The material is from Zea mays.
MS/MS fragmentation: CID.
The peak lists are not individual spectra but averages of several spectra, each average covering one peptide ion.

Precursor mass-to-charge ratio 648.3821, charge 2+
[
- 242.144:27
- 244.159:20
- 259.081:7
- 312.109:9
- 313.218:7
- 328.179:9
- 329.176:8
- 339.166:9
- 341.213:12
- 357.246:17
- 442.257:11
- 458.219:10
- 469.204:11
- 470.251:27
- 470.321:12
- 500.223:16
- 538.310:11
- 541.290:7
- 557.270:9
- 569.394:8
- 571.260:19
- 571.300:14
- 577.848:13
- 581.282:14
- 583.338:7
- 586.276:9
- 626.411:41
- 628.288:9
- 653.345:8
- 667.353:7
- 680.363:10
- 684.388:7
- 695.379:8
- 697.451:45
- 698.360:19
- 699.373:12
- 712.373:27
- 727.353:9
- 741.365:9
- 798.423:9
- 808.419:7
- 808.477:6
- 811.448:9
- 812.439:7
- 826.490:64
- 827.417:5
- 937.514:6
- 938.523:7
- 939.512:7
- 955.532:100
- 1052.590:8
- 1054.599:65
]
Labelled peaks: y9 (955.532), y10 (1054.599), y8 (826.490), y7 (697.451), y6 (626.411), b5 (470.251), b3 (242.144), y2 (244.159), y3 (357.246), b6-H2O (581.282), y4 (470.321), b4 (341.213), a5 (442.257), b8 (727.353), internal VVE (328.179), b11 (1052.590), y5 (569.394), b9-H2O (808.419), y9-NH3 (938.523), a4 (313.218), b10 (939.512), y9-H2O (937.514), y8-H2O (808.477)
Possible identities:
  AAVVEEAGVLLPK, 99%
Formula: C59H102N14O18 | Monoisotopic mass: 1294.7497 Da | Matched intensity: 64% | Bonds covered: 9 of 12